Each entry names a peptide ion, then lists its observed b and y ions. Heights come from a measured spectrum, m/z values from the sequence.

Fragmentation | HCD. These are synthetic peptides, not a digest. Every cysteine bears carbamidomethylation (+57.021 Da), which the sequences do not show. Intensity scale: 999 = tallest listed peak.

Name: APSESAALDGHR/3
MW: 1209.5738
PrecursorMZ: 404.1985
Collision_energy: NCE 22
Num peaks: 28
156.5926 16 y2^2
169.0972 218 b2
175.1190 55 y1
185.1033 135 y3^2
242.6168 144 y4^2
256.1292 23 b3
299.1588 194 y5^2
312.1779 41 y2
334.6774 63 y6^2
369.1993 349 y3
370.1959 86 y7^2
385.1718 33 b4
413.7119 206 y8^2
472.2038 91 b5
478.2332 81 y9^2
484.2263 716 y4
521.7493 999 y10^2
543.2409 307 b6
570.2756 489 y11^2
597.3104 251 y5
614.2780 338 b7
668.3475 127 y6
727.3621 30 b8
739.3846 50 y7
826.4166 131 y8
842.3890 8 b9
955.4592 16 y9
1042.4912 14 y10

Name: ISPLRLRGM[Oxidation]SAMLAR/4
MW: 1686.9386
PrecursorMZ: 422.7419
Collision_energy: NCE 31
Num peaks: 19
175.1190 180 y1
180.1237 4 y3^2
201.1234 86 b2
245.6440 4 y4^2
246.1561 48 y2
284.1843 4 b5^2
298.1761 6 b3
359.2401 91 y3
376.5500 5 b10^3
464.2639 38 y12^3
490.2806 117 y4
496.6148 603 y13^3
520.8053 17 b9^2
525.6254 999 y14^3
561.3177 52 y5
564.3214 26 b10^2
599.8399 42 b11^2
648.3497 27 y6
665.3601 29 b12^2

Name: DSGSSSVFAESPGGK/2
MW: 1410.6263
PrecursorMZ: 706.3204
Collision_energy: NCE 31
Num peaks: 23
147.1128 20 y1
203.0663 141 b2
204.1343 57 y2
260.0877 71 b3
261.1557 71 y3
347.1198 140 b4
358.2085 994 y4
396.6980 11 y8^2
434.1518 28 b5
445.2405 511 y5
521.1838 42 b6
574.2831 207 y6
620.2522 36 b7
645.3203 428 y7
767.3206 15 b8
792.3887 999 y8
838.3577 9 b9
891.4570 273 y9
967.4003 7 b10
978.4891 273 y10
1065.5211 257 y11
1152.5531 61 y12
1209.5746 63 y13